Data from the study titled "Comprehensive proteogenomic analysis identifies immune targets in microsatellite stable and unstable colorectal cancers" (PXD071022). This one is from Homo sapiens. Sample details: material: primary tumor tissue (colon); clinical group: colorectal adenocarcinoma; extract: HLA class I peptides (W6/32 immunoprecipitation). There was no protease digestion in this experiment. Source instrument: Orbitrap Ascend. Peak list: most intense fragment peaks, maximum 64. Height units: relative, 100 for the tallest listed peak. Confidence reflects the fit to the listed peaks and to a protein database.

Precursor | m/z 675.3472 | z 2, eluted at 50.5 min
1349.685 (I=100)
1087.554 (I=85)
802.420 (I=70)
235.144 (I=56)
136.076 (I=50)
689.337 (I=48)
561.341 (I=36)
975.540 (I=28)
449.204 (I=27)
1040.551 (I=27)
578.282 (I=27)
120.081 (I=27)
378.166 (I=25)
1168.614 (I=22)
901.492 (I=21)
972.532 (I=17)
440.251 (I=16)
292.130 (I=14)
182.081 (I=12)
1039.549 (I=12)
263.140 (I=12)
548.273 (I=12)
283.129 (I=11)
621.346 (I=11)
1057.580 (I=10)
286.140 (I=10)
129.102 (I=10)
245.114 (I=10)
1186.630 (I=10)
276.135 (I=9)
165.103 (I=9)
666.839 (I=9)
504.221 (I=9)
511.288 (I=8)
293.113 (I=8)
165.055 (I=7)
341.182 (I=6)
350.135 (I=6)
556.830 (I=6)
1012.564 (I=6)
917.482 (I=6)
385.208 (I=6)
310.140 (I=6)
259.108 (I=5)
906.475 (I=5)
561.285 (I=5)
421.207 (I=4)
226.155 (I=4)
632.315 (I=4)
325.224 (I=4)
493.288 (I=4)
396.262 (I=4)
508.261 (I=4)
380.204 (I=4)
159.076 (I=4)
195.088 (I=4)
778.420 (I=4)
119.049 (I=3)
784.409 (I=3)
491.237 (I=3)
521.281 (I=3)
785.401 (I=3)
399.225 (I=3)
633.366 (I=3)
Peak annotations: 182.081 y1 +Y, 310.140 y2 +Q, 504.221 y4 +GH, 632.315 y5 +K, 689.337 y6 +G, 802.420 y7 +L, 901.492 y8 +V, 972.532 y9 +A, 1087.554 y10 +D, 1186.630 y11 +V, 263.140 b2 +YV, 378.166 b3 +D, 449.204 b4 +A, 548.273 b5 +V, 1040.551 b10, 1168.614 b11 +Q, 292.130 y2-H2O, 293.113 y2-NH3, 785.401 y7-NH3, 235.144 a2, 421.207 a4, 1012.564 a10, 666.839 p-NH3^2, 1349.685 p, 195.088 internal GH, 286.140 internal VDA, 380.204 internal GKGH, 385.208 internal VDAV, 399.225 internal DAVL, 136.076 Y immonium
Suggested sequence: YVDAVLGKGHQY [confident]
Modified residues: none; Chemical formula: C62H92N16O18; Intensity explained: 68%; Bonds covered: 10 of 11; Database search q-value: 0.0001; Source protein: Nuclear pore complex protein Nup160 (NUP160, Q12769); Taxon: Homo sapiens; Neutral mass: 1348.680 Da; Residues the ladder does not order: G9-H10